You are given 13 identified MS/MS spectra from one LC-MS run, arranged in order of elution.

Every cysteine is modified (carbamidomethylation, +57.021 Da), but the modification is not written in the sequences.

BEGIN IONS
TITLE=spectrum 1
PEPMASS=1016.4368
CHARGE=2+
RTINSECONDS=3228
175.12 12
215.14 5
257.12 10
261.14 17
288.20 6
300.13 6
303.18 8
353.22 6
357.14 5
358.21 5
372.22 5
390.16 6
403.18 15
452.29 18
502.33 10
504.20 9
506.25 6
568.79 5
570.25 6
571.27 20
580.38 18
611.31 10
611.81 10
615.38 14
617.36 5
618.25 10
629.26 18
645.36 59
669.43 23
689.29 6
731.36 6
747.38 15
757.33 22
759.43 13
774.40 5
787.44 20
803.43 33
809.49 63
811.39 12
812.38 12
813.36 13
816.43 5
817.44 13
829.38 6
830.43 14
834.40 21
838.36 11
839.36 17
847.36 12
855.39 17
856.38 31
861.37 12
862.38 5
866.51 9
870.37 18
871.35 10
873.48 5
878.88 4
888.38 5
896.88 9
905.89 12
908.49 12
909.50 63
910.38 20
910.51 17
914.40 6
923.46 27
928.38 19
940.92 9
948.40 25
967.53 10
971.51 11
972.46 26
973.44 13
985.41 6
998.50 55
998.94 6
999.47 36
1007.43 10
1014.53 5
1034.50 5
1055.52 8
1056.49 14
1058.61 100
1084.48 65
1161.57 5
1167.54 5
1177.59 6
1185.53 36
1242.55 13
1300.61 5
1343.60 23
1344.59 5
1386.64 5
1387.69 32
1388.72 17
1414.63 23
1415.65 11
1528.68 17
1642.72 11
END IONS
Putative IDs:
  NDGRGEGAGNGVTGTANNGGAAD, 99%
Peak labels: y5+ at 390.16, y6+ at 504.20, y7+ at 618.25, y8+ at 689.29, y10+ at 847.36, y11+ at 948.40, b6+ at 629.26, b8+ at 757.33, b10+ at 928.38, b11+ at 985.41, b12+ at 1084.48, b13+ at 1185.53, b14+ at 1242.55, b15+ at 1343.60, b16+ at 1414.63, b17+ at 1528.68, b18+ at 1642.72, b20++ at 878.88, b21++ at 914.40, b10-H2O+ at 910.38, b13-H2O+ at 1167.54, b18-NH3++ at 813.36, b20-NH3++ at 870.37, b21-NH3++ at 905.89, b22-H2O++ at 940.92, a12+ at 1056.49, a16+ at 1386.64, precursor-H2O++ at 1007.43, int(GGAA) at 257.12, int(ANN) at 300.13

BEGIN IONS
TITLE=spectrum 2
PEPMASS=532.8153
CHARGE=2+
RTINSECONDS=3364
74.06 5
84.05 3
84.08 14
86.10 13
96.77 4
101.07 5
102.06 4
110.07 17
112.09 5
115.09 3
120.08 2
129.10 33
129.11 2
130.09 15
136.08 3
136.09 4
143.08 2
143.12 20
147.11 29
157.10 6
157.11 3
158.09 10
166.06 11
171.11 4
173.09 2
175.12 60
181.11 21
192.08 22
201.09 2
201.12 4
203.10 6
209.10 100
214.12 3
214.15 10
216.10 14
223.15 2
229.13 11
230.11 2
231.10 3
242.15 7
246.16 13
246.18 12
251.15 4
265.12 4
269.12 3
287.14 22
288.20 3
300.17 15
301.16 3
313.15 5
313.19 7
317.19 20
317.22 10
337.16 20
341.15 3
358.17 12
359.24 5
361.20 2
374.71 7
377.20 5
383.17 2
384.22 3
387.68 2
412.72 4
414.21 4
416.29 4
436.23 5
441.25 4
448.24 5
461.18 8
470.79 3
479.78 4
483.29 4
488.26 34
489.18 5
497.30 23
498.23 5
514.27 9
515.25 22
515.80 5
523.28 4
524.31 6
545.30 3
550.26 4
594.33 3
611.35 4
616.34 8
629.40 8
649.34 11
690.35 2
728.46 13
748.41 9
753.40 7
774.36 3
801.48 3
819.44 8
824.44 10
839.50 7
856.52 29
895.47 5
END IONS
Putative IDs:
  AHQVNVVAVK, 99%
Peak labels: y1+ at 147.11, y2+ at 246.18, y3+ at 317.22, y4+ at 416.29, y6+ at 629.40, y7+ at 728.46, y8+ at 856.52, y9++ at 497.30, b2+ at 209.10, b3+ at 337.16, b4+ at 436.23, b6+ at 649.34, b7+ at 748.41, b7++ at 374.71, b8+ at 819.44, y1-H2O+ at 129.10, y1-NH3+ at 130.09, y8-NH3+ at 839.50, a2+ at 181.11, precursor-NH3++ at 524.31, int(VNV) at 313.19, int(NVVA) at 384.22, int(QVNV) at 441.25, immonium Q-NH3 at 84.05, immonium K-NH3 at 84.08, immonium Q at 101.07, immonium H at 110.07

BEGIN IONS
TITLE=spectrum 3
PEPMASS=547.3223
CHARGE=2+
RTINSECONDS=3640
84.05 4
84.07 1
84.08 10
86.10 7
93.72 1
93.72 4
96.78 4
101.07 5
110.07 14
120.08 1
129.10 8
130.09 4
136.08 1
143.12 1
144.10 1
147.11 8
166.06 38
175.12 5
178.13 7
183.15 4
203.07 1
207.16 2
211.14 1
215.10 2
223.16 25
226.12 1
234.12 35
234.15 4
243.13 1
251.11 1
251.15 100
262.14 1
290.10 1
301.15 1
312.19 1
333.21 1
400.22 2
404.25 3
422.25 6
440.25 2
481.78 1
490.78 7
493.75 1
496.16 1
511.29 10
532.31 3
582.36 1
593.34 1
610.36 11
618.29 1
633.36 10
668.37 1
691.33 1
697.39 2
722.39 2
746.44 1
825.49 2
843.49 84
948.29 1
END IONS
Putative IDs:
  LHPITQAVSK, 99%
Peak labels: y1+ at 147.11, y2+ at 234.15, y3+ at 333.21, y4+ at 404.25, y5+ at 532.31, y6+ at 633.36, y7+ at 746.44, y8+ at 843.49, y8++ at 422.25, y9++ at 490.78, b2+ at 251.15, y1-H2O+ at 129.10, y1-NH3+ at 130.09, y8-H2O+ at 825.49, y9-H2O++ at 481.78, a2+ at 223.16, int(PI-CO) at 183.15, int(PI) at 211.14, int(TQA) at 301.15, int(PIT) at 312.19, int(TQAV) at 400.22, int(PITQ) at 440.25, int(PITQA) at 511.29, int(PITQAV) at 610.36, immonium Q-NH3 at 84.05, immonium K-NH3 at 84.08, immonium L/I at 86.10, immonium Q at 101.07, immonium H at 110.07

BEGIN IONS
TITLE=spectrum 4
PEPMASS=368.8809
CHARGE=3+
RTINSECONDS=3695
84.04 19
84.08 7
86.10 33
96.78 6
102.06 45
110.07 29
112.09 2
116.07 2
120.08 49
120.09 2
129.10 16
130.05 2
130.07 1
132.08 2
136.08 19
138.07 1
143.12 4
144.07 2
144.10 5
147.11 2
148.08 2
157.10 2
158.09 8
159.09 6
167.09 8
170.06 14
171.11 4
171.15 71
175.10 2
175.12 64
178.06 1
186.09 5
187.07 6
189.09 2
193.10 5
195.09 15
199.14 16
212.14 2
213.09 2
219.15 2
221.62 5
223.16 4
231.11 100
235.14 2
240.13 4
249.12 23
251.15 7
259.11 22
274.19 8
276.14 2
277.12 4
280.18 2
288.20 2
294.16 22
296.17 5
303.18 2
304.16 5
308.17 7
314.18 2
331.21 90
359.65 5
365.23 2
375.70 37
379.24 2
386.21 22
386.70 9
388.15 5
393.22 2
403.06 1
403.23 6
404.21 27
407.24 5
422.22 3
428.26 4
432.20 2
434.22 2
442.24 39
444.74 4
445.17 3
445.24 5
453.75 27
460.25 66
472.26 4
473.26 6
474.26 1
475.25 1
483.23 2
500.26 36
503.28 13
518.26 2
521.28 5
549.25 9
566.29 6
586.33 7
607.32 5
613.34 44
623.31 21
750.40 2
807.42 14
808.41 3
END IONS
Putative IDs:
  VVVGHINPNR, 99%
Peak labels: y1+ at 175.12, y3+ at 386.21, y4+ at 500.26, y5+ at 613.34, y6+ at 750.40, y6++ at 375.70, y7+ at 807.42, y7++ at 404.21, y8++ at 453.75, y9++ at 503.28, b2+ at 199.14, y1-NH3+ at 158.09, y4-NH3+ at 483.23, y8-NH3++ at 445.24, a2+ at 171.15, int(VGH) at 294.16, int(GHI) at 308.17, int(VVGH) at 393.22, int(VGHI) at 407.24, int(GHIN) at 422.22, immonium L/I at 86.10, immonium H at 110.07, immonium R-NH3 at 112.09

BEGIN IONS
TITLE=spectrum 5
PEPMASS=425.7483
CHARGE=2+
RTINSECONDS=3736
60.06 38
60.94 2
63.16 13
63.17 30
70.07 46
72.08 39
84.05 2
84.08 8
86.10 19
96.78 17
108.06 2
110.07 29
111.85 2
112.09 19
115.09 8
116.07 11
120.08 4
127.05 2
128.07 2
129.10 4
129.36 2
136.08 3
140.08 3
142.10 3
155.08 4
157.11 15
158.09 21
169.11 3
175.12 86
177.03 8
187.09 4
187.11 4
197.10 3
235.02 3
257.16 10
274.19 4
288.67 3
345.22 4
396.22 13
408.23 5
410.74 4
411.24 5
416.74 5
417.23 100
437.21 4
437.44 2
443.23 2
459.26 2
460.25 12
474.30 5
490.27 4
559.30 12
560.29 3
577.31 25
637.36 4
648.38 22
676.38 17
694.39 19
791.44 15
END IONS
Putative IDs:
  RGYLSVR, 99%
Peak labels: y1+ at 175.12, y2+ at 274.19, y4+ at 474.30, y5+ at 637.36, y6+ at 694.39, b4+ at 490.27, b5+ at 577.31, b6+ at 676.38, y1-H2O+ at 157.11, y1-NH3+ at 158.09, y2-NH3+ at 257.16, b2-NH3+ at 197.10, b5-H2O+ at 559.30, b5-NH3+ at 560.29, a6+ at 648.38, precursor-H2O++ at 416.74, precursor-NH3++ at 417.23, int(SV) at 187.11, immonium V at 72.08, immonium L/I at 86.10, immonium R-NH3 at 112.09, immonium Y at 136.08

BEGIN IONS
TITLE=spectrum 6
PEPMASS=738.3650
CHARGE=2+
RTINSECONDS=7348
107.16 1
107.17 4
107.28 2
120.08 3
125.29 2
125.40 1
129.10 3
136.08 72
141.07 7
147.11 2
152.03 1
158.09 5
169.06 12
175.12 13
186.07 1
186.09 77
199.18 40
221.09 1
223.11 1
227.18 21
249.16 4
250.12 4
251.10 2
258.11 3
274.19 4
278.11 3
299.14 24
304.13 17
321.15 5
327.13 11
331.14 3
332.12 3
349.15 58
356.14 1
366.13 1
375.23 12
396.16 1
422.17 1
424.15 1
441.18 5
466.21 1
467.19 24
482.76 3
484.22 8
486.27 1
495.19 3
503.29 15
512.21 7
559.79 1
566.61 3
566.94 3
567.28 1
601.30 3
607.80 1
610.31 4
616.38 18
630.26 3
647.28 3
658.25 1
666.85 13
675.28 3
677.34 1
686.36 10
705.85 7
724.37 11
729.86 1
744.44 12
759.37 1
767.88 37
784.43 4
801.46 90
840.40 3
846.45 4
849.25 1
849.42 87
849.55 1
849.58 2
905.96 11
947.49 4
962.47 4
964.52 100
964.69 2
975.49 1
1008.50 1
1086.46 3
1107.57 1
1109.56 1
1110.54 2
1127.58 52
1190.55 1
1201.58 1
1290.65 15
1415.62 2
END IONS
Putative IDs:
  ANYYYGQLQTVR, 99%
Peak labels: y1+ at 175.12, y2+ at 274.19, y3+ at 375.23, y4+ at 503.29, y5+ at 616.38, y6+ at 744.44, y7+ at 801.46, y8+ at 964.52, y8++ at 482.76, y9+ at 1127.58, y10+ at 1290.65, b2+ at 186.09, b3+ at 349.15, b4+ at 512.21, b5+ at 675.28, y4-NH3+ at 486.27, y7-NH3+ at 784.43, y8-NH3+ at 947.49, b2-NH3+ at 169.06, b3-H2O+ at 331.14, b3-NH3+ at 332.12, b4-NH3+ at 495.19, b5-NH3+ at 658.25, a2+ at 158.09, a3+ at 321.15, a4+ at 484.22, a5+ at 647.28, precursor-NH3++ at 729.86, int(YG) at 221.09, int(NY-CO) at 250.12, int(NY) at 278.11, int(YY-CO) at 299.14, int(YY) at 327.13, int(NYY) at 441.18, immonium Y at 136.08

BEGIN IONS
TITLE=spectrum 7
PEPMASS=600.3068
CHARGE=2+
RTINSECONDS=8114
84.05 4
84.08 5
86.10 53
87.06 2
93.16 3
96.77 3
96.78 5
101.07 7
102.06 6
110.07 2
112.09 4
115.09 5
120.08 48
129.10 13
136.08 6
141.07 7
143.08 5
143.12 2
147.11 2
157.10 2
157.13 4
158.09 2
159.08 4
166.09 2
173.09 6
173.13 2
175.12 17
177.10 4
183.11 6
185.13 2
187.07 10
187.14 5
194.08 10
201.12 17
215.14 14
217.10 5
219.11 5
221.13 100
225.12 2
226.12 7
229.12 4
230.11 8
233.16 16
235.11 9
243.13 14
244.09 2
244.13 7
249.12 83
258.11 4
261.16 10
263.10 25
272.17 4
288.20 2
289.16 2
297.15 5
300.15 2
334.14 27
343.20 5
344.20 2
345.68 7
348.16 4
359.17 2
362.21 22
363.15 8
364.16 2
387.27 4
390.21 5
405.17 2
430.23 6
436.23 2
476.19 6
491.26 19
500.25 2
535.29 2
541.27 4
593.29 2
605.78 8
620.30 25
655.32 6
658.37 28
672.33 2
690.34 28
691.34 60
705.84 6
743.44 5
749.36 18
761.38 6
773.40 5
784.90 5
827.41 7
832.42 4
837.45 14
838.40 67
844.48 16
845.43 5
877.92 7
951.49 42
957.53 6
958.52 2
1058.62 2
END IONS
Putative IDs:
  TFLFAETTNR, 99%
Peak labels: y1+ at 175.12, y2+ at 289.16, y3+ at 390.21, y4+ at 491.26, y5+ at 620.30, y6+ at 691.34, y7+ at 838.40, y8+ at 951.49, b2+ at 249.12, b3+ at 362.21, y1-NH3+ at 158.09, y9-NH3++ at 541.27, b3-H2O+ at 344.20, a2+ at 221.13, int(FA) at 219.11, int(FL-CO) at 233.16, int(FL) at 261.16, int(FAE) at 348.16, immonium E-H2O at 84.05, immonium L/I at 86.10, immonium N at 87.06, immonium E at 102.06, immonium R-NH3 at 112.09, immonium F at 120.08

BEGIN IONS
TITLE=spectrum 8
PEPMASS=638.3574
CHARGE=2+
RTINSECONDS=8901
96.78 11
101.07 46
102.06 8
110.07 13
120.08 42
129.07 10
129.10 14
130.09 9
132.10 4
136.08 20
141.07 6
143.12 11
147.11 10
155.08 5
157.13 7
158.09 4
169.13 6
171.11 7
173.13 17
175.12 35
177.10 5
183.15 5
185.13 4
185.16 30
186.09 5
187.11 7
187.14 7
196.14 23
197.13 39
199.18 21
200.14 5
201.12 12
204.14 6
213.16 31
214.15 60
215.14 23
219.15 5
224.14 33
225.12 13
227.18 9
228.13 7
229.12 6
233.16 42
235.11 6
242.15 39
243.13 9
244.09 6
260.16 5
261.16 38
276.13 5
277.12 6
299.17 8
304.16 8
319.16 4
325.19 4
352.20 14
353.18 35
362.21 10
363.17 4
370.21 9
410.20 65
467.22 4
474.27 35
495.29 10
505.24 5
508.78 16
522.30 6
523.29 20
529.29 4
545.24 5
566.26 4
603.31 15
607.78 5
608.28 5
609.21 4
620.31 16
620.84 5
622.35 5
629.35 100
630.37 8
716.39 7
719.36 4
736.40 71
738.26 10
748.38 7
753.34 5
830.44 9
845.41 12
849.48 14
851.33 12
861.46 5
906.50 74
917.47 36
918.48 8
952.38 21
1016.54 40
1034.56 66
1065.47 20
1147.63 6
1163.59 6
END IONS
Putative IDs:
  QLQGLVYGLER, 99%
Peak labels: y1+ at 175.12, y2+ at 304.16, y4+ at 474.27, y6+ at 736.40, y7+ at 849.48, y8+ at 906.50, y9+ at 1034.56, b2+ at 242.15, b3+ at 370.21, y1-NH3+ at 158.09, y5-NH3+ at 620.31, y9-H2O++ at 508.78, b2-H2O+ at 224.14, b2-NH3+ at 225.12, b3-H2O+ at 352.20, b3-NH3+ at 353.18, b4-NH3+ at 410.20, b5-H2O+ at 522.30, b5-NH3+ at 523.29, b6-NH3+ at 622.35, a1+ at 101.07, a2+ at 214.15, precursor-H2O++ at 629.35, int(GL-CO) at 143.12, int(GL) at 171.11, int(LV-CO) at 185.16, int(QG) at 186.09, int(LV) at 213.16, int(LQG) at 299.17, immonium E at 102.06, immonium Y at 136.08

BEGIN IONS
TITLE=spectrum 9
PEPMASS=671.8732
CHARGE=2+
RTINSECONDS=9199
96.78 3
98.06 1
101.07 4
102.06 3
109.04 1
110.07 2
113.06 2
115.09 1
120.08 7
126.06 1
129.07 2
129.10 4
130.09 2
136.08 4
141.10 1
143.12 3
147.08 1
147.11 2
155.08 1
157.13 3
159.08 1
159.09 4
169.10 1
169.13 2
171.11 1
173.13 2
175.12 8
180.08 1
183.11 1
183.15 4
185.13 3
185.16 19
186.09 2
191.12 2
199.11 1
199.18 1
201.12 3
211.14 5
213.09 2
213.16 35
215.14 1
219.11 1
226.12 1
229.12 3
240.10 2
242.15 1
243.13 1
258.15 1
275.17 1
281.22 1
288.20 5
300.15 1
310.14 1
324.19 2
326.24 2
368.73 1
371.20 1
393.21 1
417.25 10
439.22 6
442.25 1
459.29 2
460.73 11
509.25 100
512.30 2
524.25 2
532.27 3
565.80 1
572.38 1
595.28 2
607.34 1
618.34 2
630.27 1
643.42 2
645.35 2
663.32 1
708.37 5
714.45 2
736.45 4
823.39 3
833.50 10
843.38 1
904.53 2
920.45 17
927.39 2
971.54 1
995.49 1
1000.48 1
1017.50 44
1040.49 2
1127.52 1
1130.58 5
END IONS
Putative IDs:
  LVIPPDLAYGER, 99%
Peak labels: y1+ at 175.12, y4+ at 524.25, y5+ at 595.28, y6+ at 708.37, y7+ at 823.39, y8+ at 920.45, y8++ at 460.73, y9+ at 1017.50, y9++ at 509.25, y10+ at 1130.58, y10++ at 565.80, b2+ at 213.16, b3+ at 326.24, y9-NH3+ at 1000.48, a2+ at 185.16, int(LA-CO) at 157.13, int(IP-CO) at 183.15, int(LA) at 185.13, int(DL-CO) at 201.12, int(IP) at 211.14, int(PD) at 213.09, int(DL) at 229.12, int(DLA) at 300.15, int(PPD) at 310.14, immonium E at 102.06, immonium Y at 136.08

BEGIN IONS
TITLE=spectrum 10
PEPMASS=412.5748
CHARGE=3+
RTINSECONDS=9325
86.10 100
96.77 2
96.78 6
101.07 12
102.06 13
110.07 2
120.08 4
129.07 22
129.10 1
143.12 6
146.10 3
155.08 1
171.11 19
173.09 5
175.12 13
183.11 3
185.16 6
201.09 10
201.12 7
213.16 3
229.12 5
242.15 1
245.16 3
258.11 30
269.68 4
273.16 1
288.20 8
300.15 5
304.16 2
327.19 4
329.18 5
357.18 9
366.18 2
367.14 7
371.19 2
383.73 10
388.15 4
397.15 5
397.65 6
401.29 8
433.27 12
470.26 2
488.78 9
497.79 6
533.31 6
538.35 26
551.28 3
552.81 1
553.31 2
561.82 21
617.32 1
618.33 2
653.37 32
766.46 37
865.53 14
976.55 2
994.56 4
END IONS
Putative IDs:
  LGAEVIDHLLR, 99%
Peak labels: y1+ at 175.12, y2+ at 288.20, y3+ at 401.29, y4+ at 538.35, y4++ at 269.68, y5+ at 653.37, y5++ at 327.19, y6+ at 766.46, y6++ at 383.73, y7+ at 865.53, y7++ at 433.27, y8+ at 994.56, y8++ at 497.79, y9++ at 533.31, y10++ at 561.82, b2+ at 171.11, b3+ at 242.15, b4+ at 371.19, b5+ at 470.26, y8-H2O+ at 976.55, y8-H2O++ at 488.78, y10-H2O++ at 552.81, a2+ at 143.12, int(GA-CO) at 101.07, int(GA) at 129.07, int(AE-CO) at 173.09, int(VI-CO) at 185.16, int(AE) at 201.09, int(EV-CO) at 201.12, int(VI) at 213.16, int(EV) at 229.12, int(GAE) at 258.11, int(AEV) at 300.15, int(GAEV) at 357.18, int(IDH) at 366.18, immonium L/I at 86.10, immonium E at 102.06, immonium H at 110.07

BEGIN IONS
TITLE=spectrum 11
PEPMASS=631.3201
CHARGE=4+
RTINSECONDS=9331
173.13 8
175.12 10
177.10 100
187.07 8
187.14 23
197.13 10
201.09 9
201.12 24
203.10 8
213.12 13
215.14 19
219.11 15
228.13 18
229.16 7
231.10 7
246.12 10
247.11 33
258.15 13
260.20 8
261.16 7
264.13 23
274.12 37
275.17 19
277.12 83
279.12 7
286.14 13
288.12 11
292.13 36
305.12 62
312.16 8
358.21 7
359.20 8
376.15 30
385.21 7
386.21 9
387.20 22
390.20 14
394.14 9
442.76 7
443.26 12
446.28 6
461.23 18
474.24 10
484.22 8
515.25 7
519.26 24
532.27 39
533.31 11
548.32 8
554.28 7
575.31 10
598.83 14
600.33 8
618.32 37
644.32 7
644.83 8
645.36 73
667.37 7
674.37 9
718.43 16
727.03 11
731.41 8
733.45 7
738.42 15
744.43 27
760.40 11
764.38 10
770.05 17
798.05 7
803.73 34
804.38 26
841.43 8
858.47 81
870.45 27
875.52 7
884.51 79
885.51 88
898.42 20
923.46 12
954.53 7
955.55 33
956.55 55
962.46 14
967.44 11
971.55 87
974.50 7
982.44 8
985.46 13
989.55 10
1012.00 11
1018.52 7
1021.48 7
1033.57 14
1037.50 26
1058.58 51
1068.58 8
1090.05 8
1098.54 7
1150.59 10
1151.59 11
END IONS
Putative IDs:
  ITEGVVKDEYTHLNYGQEWLK, 90%
Peak labels: y2+ at 260.20, y3+ at 446.28, y4+ at 575.31, y6+ at 760.40, y7+ at 923.46, y8+ at 1037.50, y8++ at 519.26, y9+ at 1150.59, y10++ at 644.32, y14++ at 898.42, y15++ at 962.46, y16++ at 1012.00, y18++ at 1090.05, y18+++ at 727.03, y19+++ at 770.05, y20+++ at 803.73, b2+ at 215.14, b2-H2O+ at 197.13, a2+ at 187.14, y10++ isotope at 644.83, y9+ isotope at 1151.59

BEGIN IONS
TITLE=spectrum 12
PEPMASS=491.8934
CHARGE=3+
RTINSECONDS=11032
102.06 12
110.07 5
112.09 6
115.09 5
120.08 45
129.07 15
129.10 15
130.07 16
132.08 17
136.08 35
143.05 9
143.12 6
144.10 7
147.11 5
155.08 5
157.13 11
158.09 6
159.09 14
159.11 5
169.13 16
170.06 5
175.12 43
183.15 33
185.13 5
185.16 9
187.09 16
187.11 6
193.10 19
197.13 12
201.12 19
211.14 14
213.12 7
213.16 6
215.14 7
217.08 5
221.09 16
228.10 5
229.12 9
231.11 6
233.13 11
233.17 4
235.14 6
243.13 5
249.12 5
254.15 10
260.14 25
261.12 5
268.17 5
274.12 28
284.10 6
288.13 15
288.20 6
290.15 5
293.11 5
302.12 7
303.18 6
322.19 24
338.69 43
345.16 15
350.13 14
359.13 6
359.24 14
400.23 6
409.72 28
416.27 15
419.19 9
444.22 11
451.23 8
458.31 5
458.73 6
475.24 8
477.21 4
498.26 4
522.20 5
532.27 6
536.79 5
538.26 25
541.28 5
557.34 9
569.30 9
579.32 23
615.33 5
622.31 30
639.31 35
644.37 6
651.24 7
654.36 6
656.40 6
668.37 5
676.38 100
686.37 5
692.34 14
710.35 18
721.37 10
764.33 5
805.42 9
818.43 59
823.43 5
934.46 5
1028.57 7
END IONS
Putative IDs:
  DWGYELATSEFR, 99%
Peak labels: y1+ at 175.12, y2+ at 322.19, y3+ at 451.23, y4+ at 538.26, y5+ at 639.31, y6+ at 710.35, y7+ at 823.43, b2+ at 302.12, b3+ at 359.13, b4+ at 522.20, b5+ at 651.24, b6+ at 764.33, y1-NH3+ at 158.09, y4-NH3++ at 261.12, y6-H2O+ at 692.34, y7-H2O+ at 805.42, y8-H2O+ at 934.46, b2-H2O+ at 284.10, a2+ at 274.12, int(GYE) at 350.13, immonium E at 102.06, immonium R-NH3 at 112.09, immonium F at 120.08, immonium Y at 136.08, immonium W at 159.09

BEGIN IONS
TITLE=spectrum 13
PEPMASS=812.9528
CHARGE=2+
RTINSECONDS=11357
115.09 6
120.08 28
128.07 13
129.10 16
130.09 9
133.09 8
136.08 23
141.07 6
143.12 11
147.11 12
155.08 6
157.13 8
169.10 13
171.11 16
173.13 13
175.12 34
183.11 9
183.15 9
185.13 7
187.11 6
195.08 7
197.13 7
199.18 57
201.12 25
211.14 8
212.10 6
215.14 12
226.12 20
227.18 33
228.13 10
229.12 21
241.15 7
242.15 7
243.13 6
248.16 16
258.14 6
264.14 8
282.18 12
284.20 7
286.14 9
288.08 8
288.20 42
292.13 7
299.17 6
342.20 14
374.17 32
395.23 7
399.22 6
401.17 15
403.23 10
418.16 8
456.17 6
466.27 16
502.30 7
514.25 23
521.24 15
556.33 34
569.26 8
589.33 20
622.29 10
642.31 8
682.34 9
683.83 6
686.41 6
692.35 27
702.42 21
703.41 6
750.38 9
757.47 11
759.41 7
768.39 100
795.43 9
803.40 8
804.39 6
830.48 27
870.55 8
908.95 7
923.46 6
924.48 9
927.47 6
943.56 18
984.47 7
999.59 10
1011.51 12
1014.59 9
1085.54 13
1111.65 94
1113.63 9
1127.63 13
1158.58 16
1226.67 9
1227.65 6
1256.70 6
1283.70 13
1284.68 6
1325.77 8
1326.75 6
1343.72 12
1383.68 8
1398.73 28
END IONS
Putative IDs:
  LLDGDPALQLSVDLR, 99%
Peak labels: y1+ at 175.12, y2+ at 288.20, y3+ at 403.23, y4+ at 502.30, y5+ at 589.33, y6+ at 702.42, y7+ at 830.48, y8+ at 943.56, y9+ at 1014.59, y10+ at 1111.65, y10++ at 556.33, y11+ at 1226.67, y12+ at 1283.70, y13+ at 1398.73, b2+ at 227.18, b3+ at 342.20, b4+ at 399.22, b5+ at 514.25, b7+ at 682.34, b8+ at 795.43, a2+ at 199.18, int(PAL) at 282.18, int(LDG) at 286.14, int(DGD) at 288.08, int(LDGD) at 401.17

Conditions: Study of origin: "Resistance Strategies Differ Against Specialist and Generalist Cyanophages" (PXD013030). Sample details: organism: Synechococcus; treatment: cyanophage infection. Protease for the digest: trypsin. The peptide ions were fragmented by HCD; the mass spectrometer was Q Exactive.